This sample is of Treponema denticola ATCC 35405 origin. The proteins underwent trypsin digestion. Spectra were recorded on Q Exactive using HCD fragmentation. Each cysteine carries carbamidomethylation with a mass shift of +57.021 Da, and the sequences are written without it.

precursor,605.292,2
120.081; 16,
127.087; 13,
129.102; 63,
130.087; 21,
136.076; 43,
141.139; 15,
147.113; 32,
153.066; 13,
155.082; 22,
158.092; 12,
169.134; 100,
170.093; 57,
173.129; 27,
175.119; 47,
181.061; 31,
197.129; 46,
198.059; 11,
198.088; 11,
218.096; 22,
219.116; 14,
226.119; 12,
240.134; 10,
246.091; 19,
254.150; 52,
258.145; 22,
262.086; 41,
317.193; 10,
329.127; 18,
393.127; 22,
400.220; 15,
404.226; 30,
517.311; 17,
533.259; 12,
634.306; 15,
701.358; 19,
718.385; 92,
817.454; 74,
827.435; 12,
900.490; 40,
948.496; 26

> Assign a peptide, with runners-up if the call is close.
NM[Oxidation]MVNSLSAAR
Probability: 90%
Alternative assignments: NMM[Oxidation]VNSLSAAR, probability 5%
The fragments leave the site open.

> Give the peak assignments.
y7 718.39, y8 817.45, y1 175.12, b2 262.09, y4 404.23, y9 948.50, b3 393.13, y7-17 701.36, b3-64 329.13, y5 517.31, y1-17 158.09, b2-64 198.09, y3 317.19